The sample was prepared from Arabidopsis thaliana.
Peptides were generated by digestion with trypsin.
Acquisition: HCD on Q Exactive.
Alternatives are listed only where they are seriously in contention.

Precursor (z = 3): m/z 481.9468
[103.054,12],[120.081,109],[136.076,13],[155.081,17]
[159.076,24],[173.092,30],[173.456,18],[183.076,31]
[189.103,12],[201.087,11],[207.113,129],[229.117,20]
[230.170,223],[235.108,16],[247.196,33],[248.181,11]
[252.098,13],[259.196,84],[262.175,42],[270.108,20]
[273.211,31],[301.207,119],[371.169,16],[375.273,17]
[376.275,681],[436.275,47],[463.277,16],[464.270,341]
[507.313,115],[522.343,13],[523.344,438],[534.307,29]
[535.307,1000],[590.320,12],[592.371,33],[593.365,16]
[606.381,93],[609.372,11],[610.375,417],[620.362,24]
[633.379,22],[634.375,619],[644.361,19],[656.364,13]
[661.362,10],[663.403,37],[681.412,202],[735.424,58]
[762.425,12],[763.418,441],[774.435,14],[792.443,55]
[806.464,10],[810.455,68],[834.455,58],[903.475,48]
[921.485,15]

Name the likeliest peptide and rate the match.
(tmt)-AYAVEASFK(tmt)
Probability correct: 99%

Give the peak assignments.
b3	535.31
y1	376.28
b4	634.38
b5	763.42
y2	523.34
y3	610.38
b2	464.27
cleaved tag	230.17
y4	681.41
int YA-CO	207.11
b1	301.21
a3	507.31
F immonium	120.08
a4	606.38
y5	810.46
b6	834.46
a5	735.42
y5-H2O	792.44
b7-H2O	903.48
a2	436.28
y2(2+)	262.18
y4-H2O	663.40
y3-H2O	592.37
a1	273.21
int EA-H2O	183.08
int EA-CO	173.09
int AS	159.08
int VE	229.12
int YA	235.11
b7	921.49
Y immonium	136.08
int EA	201.09
a6	806.46

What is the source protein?
Thylakoid lumenal 17.4 kDa protein, chloroplastic (TL17, P81760), residues 154 to 162 (other genes whose proteins hold it: 3).

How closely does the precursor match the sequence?
Error +0.7 ppm vs. calculated m/z 481.9464.